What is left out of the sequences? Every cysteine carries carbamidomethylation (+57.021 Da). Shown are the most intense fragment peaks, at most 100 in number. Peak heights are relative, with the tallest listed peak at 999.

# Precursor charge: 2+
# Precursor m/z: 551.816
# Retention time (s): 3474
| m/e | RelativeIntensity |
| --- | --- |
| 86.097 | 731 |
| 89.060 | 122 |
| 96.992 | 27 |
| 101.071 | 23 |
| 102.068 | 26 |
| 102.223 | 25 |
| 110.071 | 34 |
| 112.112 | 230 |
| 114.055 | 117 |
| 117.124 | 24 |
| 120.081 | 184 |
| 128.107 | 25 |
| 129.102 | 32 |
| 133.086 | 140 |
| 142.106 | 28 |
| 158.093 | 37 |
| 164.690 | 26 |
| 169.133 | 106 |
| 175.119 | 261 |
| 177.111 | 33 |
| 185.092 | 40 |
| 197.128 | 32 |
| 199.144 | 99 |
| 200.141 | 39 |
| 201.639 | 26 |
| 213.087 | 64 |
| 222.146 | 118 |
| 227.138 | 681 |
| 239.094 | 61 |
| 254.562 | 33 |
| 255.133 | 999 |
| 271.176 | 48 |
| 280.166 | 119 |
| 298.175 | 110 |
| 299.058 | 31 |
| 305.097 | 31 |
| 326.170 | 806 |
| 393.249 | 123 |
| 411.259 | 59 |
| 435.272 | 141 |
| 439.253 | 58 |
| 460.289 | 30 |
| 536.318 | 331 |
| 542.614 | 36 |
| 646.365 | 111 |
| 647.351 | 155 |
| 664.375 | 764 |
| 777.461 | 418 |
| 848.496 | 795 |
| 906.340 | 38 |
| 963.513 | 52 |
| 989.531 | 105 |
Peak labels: 175.119 = y1 +R, 435.272 = y3 +FI, 536.318 = y4 +T, 664.375 = y5 +Q, 777.461 = y6 +L, 848.496 = y7 +A, 255.133 = b2 +(+26)-LD, 326.170 = b3 +A, 439.253 = b4 +L, 158.093 = y1-17, 271.176 = y2-17, 646.365 = y5-18, 647.351 = y5-17, 112.112 = a1, 227.138 = a2, 298.175 = a3, 411.259 = a4, 86.097 = imm L/I, 101.071 = imm Q, 120.081 = imm F
Peptide call: (+26)-LDALQTFIR (fairly confident, 85%)
Mods: an acetaldehyde adduct on the N-terminus
Cleavages seen: 6 of 8
Protein: Calcium-dependent secretion activator 1 (Cadps, Q80TJ1)
Residues: 1073-1081
Taxon: Mus musculus

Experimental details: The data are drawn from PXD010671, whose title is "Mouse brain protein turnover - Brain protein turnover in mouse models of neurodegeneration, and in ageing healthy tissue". The material is from Mus musculus. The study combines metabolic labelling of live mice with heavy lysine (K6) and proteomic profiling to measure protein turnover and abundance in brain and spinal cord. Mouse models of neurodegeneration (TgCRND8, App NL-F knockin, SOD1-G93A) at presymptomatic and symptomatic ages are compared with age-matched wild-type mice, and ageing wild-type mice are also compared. Sample conditions: medium: heavy lysine (13C6-lysine) diet. enzyme=trypsin. Setup: Q Exactive, HCD.